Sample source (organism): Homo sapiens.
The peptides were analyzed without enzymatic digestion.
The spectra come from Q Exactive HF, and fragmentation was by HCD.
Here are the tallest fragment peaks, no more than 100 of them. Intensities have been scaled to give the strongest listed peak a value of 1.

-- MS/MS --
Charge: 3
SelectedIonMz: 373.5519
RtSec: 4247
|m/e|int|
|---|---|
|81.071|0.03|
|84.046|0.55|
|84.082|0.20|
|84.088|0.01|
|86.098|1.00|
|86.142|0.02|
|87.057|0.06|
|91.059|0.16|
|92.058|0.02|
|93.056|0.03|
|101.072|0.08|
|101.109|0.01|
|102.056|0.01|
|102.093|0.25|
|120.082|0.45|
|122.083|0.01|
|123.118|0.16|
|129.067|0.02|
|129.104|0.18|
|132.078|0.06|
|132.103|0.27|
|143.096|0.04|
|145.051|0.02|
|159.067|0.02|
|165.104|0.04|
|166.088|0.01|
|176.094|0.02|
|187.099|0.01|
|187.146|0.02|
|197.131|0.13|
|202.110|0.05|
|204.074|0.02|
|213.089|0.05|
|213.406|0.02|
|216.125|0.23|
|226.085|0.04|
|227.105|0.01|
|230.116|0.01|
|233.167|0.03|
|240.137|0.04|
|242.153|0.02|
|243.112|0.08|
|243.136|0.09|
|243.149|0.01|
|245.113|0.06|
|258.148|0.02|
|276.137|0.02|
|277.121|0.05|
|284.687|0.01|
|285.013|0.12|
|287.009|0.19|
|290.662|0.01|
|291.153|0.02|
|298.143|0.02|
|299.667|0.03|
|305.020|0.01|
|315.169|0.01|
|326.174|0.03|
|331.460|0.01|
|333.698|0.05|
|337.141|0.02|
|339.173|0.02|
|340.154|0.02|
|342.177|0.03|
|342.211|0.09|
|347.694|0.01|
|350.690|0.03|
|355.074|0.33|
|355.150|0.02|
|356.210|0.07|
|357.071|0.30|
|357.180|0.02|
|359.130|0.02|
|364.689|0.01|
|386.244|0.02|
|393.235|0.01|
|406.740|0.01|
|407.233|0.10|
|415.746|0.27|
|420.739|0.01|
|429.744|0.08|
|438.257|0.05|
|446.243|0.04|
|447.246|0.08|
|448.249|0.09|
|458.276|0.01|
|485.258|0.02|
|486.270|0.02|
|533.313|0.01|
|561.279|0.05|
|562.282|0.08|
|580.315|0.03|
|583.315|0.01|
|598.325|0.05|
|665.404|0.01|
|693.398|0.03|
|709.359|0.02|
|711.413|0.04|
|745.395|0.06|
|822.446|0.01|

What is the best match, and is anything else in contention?
FLIFTAFFI (very high)

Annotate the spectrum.
86.098 = imm L/I | 120.082 = imm F | 132.103 = y1+ | 233.167 = a2+ | 243.149 = b2-H2O+ | 580.315 = y5-H2O+ | 598.325 = y5+ | 665.404 = a6+ | 693.398 = b6+ | 745.395 = y6+ | 822.446 = b7-H2O+